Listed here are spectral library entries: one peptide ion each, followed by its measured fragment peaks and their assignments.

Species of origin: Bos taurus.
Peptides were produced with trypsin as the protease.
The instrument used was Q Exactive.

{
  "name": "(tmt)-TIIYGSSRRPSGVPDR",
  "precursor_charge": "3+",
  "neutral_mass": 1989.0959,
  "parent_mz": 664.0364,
  "ions": [[100.113, 7], [110.072, 13], [112.087, 14, "Imm-R-NH3"], [115.087, 7], [116.071, 10], [136.076, 21, "Imm-Y"], [158.093, 10, "y1-NH3"], [173.150, 5], [175.119, 100, "y1"], [175.155, 6], [185.092, 5], [186.153, 4], [188.160, 9], [213.087, 9], [230.114, 4], [230.171, 70, "whole tag"], [248.181, 24], [273.119, 5, "y2-NH3"], [303.224, 6, "a1"], [316.205, 7], [331.218, 18, "b1"], [370.173, 16, "y3-NH3"], [376.276, 23], [387.199, 10, "y3"], [416.309, 4, "a2"], [442.213, 30], [444.302, 18, "b2"], [473.329, 51], [485.758, 6], [501.252, 17], [529.247, 18], [557.387, 22, "b3"], [579.797, 12], [586.413, 35], [630.322, 5, "y6"], [632.365, 4, "b9²⁺"], [649.363, 6], [654.865, 5], [658.039, 4, "precursor-H2O³⁺"], [658.365, 5, "precursor-NH3³⁺"], [669.345, 4], [717.358, 4, "y13²⁺"], [720.451, 11, "b4"], [727.374, 28, "y7"], [741.325, 87], [752.918, 4, "b12²⁺"], [773.904, 4, "y14²⁺"], [788.458, 7], [791.491, 4], [798.494, 11], [802.452, 6, "b13²⁺"], [826.416, 4], [830.449, 4, "y15²⁺"], [835.480, 6], [854.410, 20], [885.530, 6], [908.493, 15, "b15²⁺"], [909.979, 8], [916.986, 10], [917.488, 14], [917.988, 17], [1097.562, 4], [1168.612, 4], [1169.607, 25]]
}
ID confidence: 0.90

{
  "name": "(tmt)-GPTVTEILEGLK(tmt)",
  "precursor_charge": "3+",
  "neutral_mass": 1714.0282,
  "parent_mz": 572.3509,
  "ions": [[101.071, 19], [102.055, 34, "Imm-E"], [110.072, 6], [119.049, 9], [120.081, 14], [136.076, 57], [153.066, 5], [159.091, 6], [167.081, 8], [194.092, 8], [195.076, 13], [212.103, 30], [213.087, 14], [215.139, 10], [230.114, 9], [230.170, 60, "whole tag"], [231.097, 12], [241.118, 7], [243.134, 10], [246.146, 6], [248.181, 9], [305.709, 5], [313.151, 11], [334.202, 30], [340.151, 7], [343.209, 5], [343.254, 20], [347.229, 10], [355.741, 12], [356.235, 14], [376.275, 91, "y1"], [377.205, 14], [398.724, 21], [411.259, 6], [442.322, 48], [452.776, 15], [458.280, 9], [461.779, 5], [470.787, 21], [473.333, 8], [479.792, 6], [485.292, 23, "b3"], [489.360, 28, "y2"], [541.391, 46], [546.381, 69, "y3"], [556.367, 9, "a4"], [584.360, 28, "b4"], [610.413, 20], [628.422, 37], [657.413, 10, "y4-H2O"], [667.398, 22, "b5-H2O"], [675.424, 41, "y4"], [685.406, 22, "b5"], [711.459, 21], [729.470, 25], [786.455, 13, "a6"], [788.508, 17, "y5"], [796.438, 8, "b6-H2O"], [814.450, 100, "b6"], [857.532, 10], [899.540, 6, "a7"], [915.407, 8], [927.536, 27, "b7"], [940.567, 10]]
}
ID confidence: 0.99

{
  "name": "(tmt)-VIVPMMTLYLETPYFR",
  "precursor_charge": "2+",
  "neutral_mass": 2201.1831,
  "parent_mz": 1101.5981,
  "ions": [[101.071, 5], [104.053, 3, "Imm-M"], [110.072, 18], [115.087, 3], [120.081, 26, "Imm-F"], [136.076, 29, "Imm-Y"], [138.055, 15], [153.102, 3], [159.092, 5], [168.066, 5], [169.133, 5, "int(VP-CO)"], [173.128, 3], [173.150, 4], [175.119, 16, "y1"], [175.156, 4], [183.149, 3], [186.153, 5], [188.160, 7], [197.129, 4, "int(VP)"], [199.108, 3, "int(TP)"], [201.105, 4, "int(PM-CO)"], [201.124, 4], [204.087, 6], [217.134, 3], [226.119, 4], [229.100, 8, "int(PM)"], [229.168, 4], [230.170, 100, "whole tag"], [233.129, 6, "int(PY-CO)"], [248.181, 13], [261.123, 6, "int(PY)"], [274.092, 4], [301.244, 39, "a1"], [305.161, 5, "y2-NH3"], [326.172, 4], [328.254, 4], [329.239, 76, "b1"], [360.142, 5, "int(PMM)"], [376.276, 8], [414.328, 12, "a2"], [441.333, 7], [442.323, 75, "b2"], [443.179, 7], [461.189, 4, "int(PMMT)"], [463.310, 5], [473.331, 6], [513.396, 9, "a3"], [541.391, 47, "b3"], [556.263, 3], [565.277, 7, "y4-NH3"], [574.269, 4, "int(PMMTL)"], [582.304, 12, "y4"], [639.322, 5], [678.394, 6], [683.351, 15, "y5"], [718.401, 4], [769.492, 4], [925.479, 4, "y7"], [968.519, 3], [1088.537, 4, "y8"], [1302.680, 4, "y10"], [1617.768, 4], [1661.812, 28, "y13"], [1760.868, 4, "y14"]]
}
ID confidence: 0.99

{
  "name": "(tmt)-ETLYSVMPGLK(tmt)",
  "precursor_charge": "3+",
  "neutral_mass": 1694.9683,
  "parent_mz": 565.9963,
  "ions": [[104.053, 36, "Imm-M"], [107.049, 4], [110.072, 9], [120.081, 5], [133.043, 19], [136.076, 33, "Imm-Y"], [155.081, 21, "int(PG)"], [175.156, 3], [199.108, 3], [213.637, 8], [227.102, 3], [227.634, 4], [230.170, 36, "whole tag"], [233.092, 10], [236.147, 7], [246.127, 3], [248.180, 6], [262.144, 8], [268.164, 3, "int(PGL)"], [293.652, 23], [307.649, 28], [317.201, 4], [322.221, 32, "y4²⁺"], [331.218, 4, "a1"], [341.146, 3], [350.194, 13], [359.212, 11, "b1"], [364.191, 10], [376.275, 40, "y1"], [399.709, 9], [403.218, 6], [426.266, 4], [432.267, 3, "a2"], [454.263, 18], [460.260, 24, "b2"], [464.232, 7], [486.310, 3], [489.360, 19, "y2"], [523.280, 4], [529.318, 3], [545.349, 8, "a3"], [546.381, 54, "y3"], [573.344, 44, "b3"], [602.334, 7], [614.292, 9], [642.436, 6], [643.433, 100, "y4"], [645.449, 3], [699.391, 3], [701.403, 6], [708.413, 5, "a4"], [736.407, 31, "b4"], [774.473, 6, "y5"], [795.443, 6, "a5"], [804.421, 3], [805.428, 56, "b5-H2O"], [823.439, 53, "b5"], [830.448, 5], [876.497, 3], [894.511, 8, "a6"], [901.481, 9], [904.497, 15, "b6-H2O"], [922.506, 17, "b6"], [1053.544, 4, "b7"]]
}
ID confidence: 0.99

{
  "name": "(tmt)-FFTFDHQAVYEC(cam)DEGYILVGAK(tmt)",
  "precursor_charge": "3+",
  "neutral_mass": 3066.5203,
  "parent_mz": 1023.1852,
  "ions": [[101.072, 17, "Imm-Q"], [110.072, 71, "Imm-H"], [120.081, 22, "Imm-F"], [133.043, 7, "Imm-C(cam)"], [136.076, 41, "Imm-Y"], [138.055, 28], [159.092, 17], [159.133, 6], [168.066, 10], [175.119, 11], [175.157, 6], [176.160, 8], [188.160, 9], [199.108, 8], [204.087, 12], [213.087, 10], [227.103, 12], [230.171, 100, "whole tag"], [248.181, 50], [266.125, 6, "int(HQ)"], [297.120, 9], [323.136, 21], [341.147, 35], [376.277, 54, "y1"], [377.238, 6, "b1"], [412.221, 9], [440.215, 16], [447.315, 14, "y2"], [473.331, 24], [498.762, 6], [504.335, 74, "y3"], [509.236, 25], [512.760, 23, "b6²⁺"], [521.273, 33], [562.790, 10], [572.395, 6], [576.788, 52, "b7²⁺"], [603.404, 41, "y4"], [609.307, 6], [612.307, 58, "b8²⁺"], [625.359, 8, "b3"], [647.844, 10], [661.841, 25, "b9²⁺"], [716.489, 39, "y5"], [733.486, 16], [772.424, 7, "b4"], [807.888, 8, "b11²⁺"], [829.574, 14, "y6"], [887.452, 51, "b5"], [945.423, 11, "b13²⁺"], [969.341, 11], [969.581, 15], [969.822, 12], [1038.450, 14, "b15²⁺"], [1049.665, 8, "y8"], [1105.987, 8], [1119.985, 9, "b16²⁺"], [1152.571, 9, "b7"], [1223.604, 8, "b8"], [1303.713, 9], [1304.711, 23], [1305.721, 26], [1322.677, 10, "b9"], [1418.815, 6]]
}
ID confidence: 0.99

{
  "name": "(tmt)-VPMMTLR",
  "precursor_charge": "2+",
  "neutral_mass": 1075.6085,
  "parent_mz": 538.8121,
  "ions": [[104.053, 9, "Imm-M"], [110.072, 36], [112.087, 4, "Imm-R-NH3"], [115.087, 4], [116.071, 5], [120.081, 14], [136.075, 2], [153.102, 4], [156.112, 3], [158.092, 8, "y1-NH3"], [159.092, 2], [175.119, 36, "y1"], [175.156, 6], [186.153, 2], [187.143, 5], [188.160, 8], [201.106, 8], [213.649, 2], [215.084, 2], [215.139, 4], [229.100, 15], [229.167, 5], [229.187, 2], [230.170, 100, "whole tag"], [233.096, 2], [247.177, 2], [248.181, 56], [253.093, 2], [257.170, 4], [271.176, 7, "y2-NH3"], [288.202, 4, "y2"], [301.244, 31, "a1"], [314.684, 2], [315.257, 3], [328.237, 2], [329.238, 36, "b1"], [343.253, 4], [360.141, 7, "int(PMM)"], [372.224, 3, "y3-NH3"], [376.275, 18], [443.178, 6], [461.188, 5, "int(PMMT)"], [490.322, 2], [503.262, 2, "y4-NH3"], [511.799, 3], [513.333, 3], [516.801, 2], [520.292, 3, "y4"], [529.337, 2, "a3"], [557.332, 13, "b3"], [574.273, 2, "int(PMMTL)"], [604.830, 3], [651.328, 3, "y5"], [660.381, 3, "a4"], [688.374, 10, "b4"], [731.358, 6, "y6-NH3"], [748.383, 39, "y6"], [761.423, 2, "a5"], [771.410, 3, "b5-H2O"], [789.419, 6, "b5"], [847.448, 4], [875.465, 2], [902.487, 3], [919.489, 32]]
}
ID confidence: 0.99